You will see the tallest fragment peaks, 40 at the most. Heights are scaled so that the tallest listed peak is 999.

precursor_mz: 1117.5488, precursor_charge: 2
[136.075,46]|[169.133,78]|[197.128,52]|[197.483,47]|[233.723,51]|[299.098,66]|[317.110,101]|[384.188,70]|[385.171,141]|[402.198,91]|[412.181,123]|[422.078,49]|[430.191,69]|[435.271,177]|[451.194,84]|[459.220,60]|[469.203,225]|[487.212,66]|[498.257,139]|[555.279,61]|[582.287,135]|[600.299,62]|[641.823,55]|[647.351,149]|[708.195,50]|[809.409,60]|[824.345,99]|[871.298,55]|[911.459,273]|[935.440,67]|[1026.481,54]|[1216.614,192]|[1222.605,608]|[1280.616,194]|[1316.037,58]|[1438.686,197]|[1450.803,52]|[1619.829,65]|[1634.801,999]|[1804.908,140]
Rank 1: SGDGIGLPVSEPVDYTPDFLR
Probability correct: 99%
PTMs: none
Formula: C100H152N24O34
Matched intensity: 70%
Bonds covered: 10 of 20
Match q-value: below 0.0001
Order not shown by the fragments: S1-G4, P8-V9, S10-E11, P12-V13, Y15-T16, P17-D18, F19-R21
Peak identities:
mz,ion
136.075,Imm-Y
169.133,internal PV-CO
197.128,internal PV
299.098,b4-H2O
317.110,b4
402.198,a5
412.181,b5-H2O
430.191,b5
435.271,y3
459.220,a6
469.203,b6-H2O
487.212,b6
582.287,b7-H2O
600.299,b7
647.351,y5
911.459,y7
1026.481,y8
1222.605,y10
1438.686,y12
1634.801,y14
1804.908,y16

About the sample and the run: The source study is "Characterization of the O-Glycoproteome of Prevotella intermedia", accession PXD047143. Source species: Prevotella intermedia ATCC 25611 = DSM 20706. Sample conditions: strain: ATCC 25611. Peptides were produced with trypsin as the protease. Mass spectrometer used: Orbitrap Fusion Lumos.